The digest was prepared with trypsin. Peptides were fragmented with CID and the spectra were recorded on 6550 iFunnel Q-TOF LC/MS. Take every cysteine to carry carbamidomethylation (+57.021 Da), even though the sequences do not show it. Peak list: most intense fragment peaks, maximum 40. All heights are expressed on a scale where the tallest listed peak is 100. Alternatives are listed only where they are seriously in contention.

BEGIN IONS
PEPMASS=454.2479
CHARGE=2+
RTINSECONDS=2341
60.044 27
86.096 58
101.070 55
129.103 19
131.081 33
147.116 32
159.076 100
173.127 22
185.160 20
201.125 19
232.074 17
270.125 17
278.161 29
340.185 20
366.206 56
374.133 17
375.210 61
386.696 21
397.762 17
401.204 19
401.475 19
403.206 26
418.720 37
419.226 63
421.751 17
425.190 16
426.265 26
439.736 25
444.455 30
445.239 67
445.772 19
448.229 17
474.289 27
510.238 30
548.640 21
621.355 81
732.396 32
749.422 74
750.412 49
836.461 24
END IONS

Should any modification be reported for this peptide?
The answer is no.

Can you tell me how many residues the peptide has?
Number of residues: 8.

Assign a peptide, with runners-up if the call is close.
  ASQFDLVK [0.99]

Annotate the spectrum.
- 147.116: y(1)
- 474.289: y(4)
- 621.355: y(5)
- 749.422: y(6)
- 375.210: y(6)++
- 836.461: y(7)
- 159.076: b(2)
- 129.103: y(1)-H2O
- 732.396: y(6)-NH3
- 366.206: y(6)-H2O++
- 131.081: a(2)
- 445.239: p-H2O++
- 60.044: Imm-S
- 86.096: Imm-L/I
- 101.070: Imm-Q